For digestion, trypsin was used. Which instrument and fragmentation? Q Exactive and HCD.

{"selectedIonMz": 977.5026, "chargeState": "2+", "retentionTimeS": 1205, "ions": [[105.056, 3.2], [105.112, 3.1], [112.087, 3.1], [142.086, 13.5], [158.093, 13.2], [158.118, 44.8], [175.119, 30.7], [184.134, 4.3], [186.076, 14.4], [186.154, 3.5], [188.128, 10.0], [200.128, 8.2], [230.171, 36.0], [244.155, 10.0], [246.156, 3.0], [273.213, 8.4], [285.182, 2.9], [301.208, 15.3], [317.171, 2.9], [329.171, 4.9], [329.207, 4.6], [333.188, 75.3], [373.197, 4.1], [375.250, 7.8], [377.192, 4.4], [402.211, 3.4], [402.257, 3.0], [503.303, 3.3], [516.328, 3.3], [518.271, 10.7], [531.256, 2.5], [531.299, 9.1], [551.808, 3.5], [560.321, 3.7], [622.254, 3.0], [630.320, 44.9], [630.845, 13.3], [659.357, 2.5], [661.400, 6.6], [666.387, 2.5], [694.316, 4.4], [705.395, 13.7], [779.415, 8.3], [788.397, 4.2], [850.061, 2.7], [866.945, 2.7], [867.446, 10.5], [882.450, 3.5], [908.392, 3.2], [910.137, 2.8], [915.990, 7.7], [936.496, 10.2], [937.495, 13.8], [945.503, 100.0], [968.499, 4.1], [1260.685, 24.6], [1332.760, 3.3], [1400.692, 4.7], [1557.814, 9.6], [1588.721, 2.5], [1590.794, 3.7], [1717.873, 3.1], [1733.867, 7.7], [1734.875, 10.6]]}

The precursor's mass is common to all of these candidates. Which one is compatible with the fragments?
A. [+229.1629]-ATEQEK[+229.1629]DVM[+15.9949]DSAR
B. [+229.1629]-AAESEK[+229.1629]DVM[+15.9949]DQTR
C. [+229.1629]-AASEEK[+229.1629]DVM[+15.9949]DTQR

A

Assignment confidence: confident
Explained peaks:
* 175.119 = y1 +R
* 246.156 = y2 +A
* 333.188 = y3 +S
* 694.316 = y6 +VM[+15.9949]D
* 301.208 = b1 +[+229.1629]-A
* 402.257 = b2 +T
* 531.299 = b3 +E
* 659.357 = b4 +Q
* 788.397 = b5 +E
* 1260.685 = b7 +K[+229.1629]D
* 630.845 = b7^2+
* 158.093 = y1-NH3
* 531.256 = y5-CH4SO
* 630.320 = y6-CH4SO
* 1557.814 = b10-CH4SO
* 273.213 = a1
* 503.303 = a3
* 945.503 = precursor-CH4SO^2+
* 968.499 = precursor-H2O^2+
* 112.087 = immonium R-NH3
* 230.171 = whole tag